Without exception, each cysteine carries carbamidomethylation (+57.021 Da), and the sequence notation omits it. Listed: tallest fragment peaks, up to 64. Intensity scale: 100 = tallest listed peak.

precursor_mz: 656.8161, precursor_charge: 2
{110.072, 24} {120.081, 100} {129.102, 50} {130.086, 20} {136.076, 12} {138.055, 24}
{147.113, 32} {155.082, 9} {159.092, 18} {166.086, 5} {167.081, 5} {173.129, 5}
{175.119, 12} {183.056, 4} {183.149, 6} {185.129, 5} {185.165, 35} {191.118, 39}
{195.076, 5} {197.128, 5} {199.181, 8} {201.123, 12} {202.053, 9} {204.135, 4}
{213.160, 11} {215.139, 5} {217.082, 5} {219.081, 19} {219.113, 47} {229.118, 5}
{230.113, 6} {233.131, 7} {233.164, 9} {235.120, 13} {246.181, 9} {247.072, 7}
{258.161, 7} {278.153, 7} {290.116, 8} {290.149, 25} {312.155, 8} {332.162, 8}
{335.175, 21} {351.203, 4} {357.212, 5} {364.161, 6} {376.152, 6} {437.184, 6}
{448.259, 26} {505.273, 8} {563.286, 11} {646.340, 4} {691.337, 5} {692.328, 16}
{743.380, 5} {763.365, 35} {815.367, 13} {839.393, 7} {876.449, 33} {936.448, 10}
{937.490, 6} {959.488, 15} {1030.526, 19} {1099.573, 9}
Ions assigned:
147.11 → y1
278.15 → y2
335.18 → y3
448.26 → y4
563.29 → y5
692.33 → y6
763.37 → y7
876.45 → y8
219.11 → b2
290.15 → b3
437.18 → b4
129.10 → y1-18
130.09 → y1-17
959.49 → y9-64
1030.53 → y10-64
191.12 → a2
185.13 → internal LA
201.12 → internal DL-28
219.08 → internal AM[Oxidation]
229.12 → internal DL
290.12 → internal AAM[Oxidation]
332.16 → internal AM[Oxidation]L
120.08 → F immonium
Best match: FAAM[Oxidation]LAEDLGMK
Probability correct: 99%
Mods: oxidation on M4; Monoisotopic mass: 1311.6203 Da; Error: -2.0 ppm; Bonds covered: 10 of 11; Observed mass: 1311.618 Da

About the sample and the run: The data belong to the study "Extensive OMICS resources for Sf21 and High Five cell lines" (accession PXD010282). Species listed for the study: Spodoptera frugiperda and Trichoplusia ni. The sample: strain: Sf21; material: cells; extract: tryptic peptides, high pH reversed-phase prefractionated; method: MaxQuant Andromeda peak list, HCD FTMS. The proteins had been digested by trypsin. Note that fragments of known charge are reported as if singly charged.